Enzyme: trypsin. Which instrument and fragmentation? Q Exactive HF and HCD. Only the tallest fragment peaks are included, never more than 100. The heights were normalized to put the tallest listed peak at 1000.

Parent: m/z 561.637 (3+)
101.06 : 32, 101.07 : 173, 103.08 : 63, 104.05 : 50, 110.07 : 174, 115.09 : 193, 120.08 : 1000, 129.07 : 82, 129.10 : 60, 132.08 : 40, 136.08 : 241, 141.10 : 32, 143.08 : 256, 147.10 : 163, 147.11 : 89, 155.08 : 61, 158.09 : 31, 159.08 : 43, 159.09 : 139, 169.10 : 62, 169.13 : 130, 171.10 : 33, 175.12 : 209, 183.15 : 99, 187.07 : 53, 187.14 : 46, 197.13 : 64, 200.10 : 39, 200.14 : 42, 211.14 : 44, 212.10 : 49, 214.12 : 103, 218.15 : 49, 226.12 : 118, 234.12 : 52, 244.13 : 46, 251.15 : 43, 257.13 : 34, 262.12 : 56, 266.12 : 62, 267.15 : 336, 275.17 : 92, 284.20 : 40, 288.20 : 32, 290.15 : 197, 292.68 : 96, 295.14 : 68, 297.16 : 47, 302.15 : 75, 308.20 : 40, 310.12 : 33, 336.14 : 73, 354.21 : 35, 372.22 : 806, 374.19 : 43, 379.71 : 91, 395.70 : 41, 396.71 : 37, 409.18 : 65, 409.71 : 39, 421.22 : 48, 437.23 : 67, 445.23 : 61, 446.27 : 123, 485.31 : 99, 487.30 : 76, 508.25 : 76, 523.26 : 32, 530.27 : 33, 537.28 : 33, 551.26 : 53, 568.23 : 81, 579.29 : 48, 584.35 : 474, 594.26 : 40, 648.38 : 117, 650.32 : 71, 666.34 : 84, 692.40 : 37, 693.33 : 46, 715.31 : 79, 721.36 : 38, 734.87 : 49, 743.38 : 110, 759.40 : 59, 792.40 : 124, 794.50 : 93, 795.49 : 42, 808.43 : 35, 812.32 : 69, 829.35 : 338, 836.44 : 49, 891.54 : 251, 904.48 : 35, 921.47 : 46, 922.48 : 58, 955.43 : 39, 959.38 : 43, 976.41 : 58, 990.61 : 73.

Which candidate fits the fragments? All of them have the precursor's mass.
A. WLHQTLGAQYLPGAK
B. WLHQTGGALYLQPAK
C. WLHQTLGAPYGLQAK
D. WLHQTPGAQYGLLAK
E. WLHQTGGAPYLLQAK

Candidate A. Matched b and y fragment ions: 10 for A, 4 for B, 6 for C, 4 for D and 4 for E.

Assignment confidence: 99%
Peaks accounted for:
ion	m/z
imm(Q)	101.07
imm(H)	110.07
y1-H2O	129.10
imm(Y)	136.08
y1	147.11
imm(W)	159.09
y2	218.15
internal PGA	226.12
internal GAQ	257.13
y3	275.17
y4-H2O	354.21
y4	372.22
b7-H2O++	409.71
b3	437.23
b8-H2O++	445.23
y5	485.31
y6	648.38
b5	666.34
y7-NH3	759.40
b7	836.44
y9	904.48